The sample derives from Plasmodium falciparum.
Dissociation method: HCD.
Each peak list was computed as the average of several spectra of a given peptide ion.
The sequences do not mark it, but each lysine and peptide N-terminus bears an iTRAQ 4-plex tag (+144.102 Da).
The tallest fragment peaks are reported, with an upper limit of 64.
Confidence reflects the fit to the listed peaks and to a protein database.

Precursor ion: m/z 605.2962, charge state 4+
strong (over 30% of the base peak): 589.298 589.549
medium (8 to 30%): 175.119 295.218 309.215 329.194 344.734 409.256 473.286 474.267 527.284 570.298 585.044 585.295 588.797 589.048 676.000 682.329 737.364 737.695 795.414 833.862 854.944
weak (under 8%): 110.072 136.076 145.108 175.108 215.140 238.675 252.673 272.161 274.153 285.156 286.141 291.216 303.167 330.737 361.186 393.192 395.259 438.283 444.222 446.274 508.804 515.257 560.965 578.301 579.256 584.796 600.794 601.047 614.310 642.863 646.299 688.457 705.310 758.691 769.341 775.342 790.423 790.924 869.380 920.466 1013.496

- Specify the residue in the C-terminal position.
  Arginine, written R.

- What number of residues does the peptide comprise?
  Residue count: 18.

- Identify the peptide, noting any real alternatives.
    SKLAEQAERYDEMADAM(ox)R (99%)

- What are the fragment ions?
  175.12 y1
393.19 y3
579.26 y5
252.67 b2^2
309.22 b3^2
688.46 b4
344.73 b4^2
409.26 b5^2
473.29 b6^2
508.80 b7^2
790.42 b11^2
527.28 b11^3
854.94 b12^2
570.30 b12^3
920.47 b13^2
1013.50 b15^2
676.00 b15^3
329.19 y3-64
444.22 y4-64
515.26 y5-64
646.30 y6-64
775.34 y7-64
642.86 b9-17^2
589.30 precursor-64^4
600.79 precursor-18^4
601.05 precursor-17^4
136.08 imm. Y
145.11 intact tag
589.55 precursor-64^4 isotope
790.92 b11^2 isotope

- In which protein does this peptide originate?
  14-3-3 protein I (14-3-3I, C0H4V6), residues 18 to 35.

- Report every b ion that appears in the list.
  b2, b3, b4, b5, b6, b7, b11, b12, b13 and b15.

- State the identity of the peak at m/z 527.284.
  m/z: 527.284 | Ion: b11^3 | Description: the first 11 residues (SKLAEQAERYD), charge 3+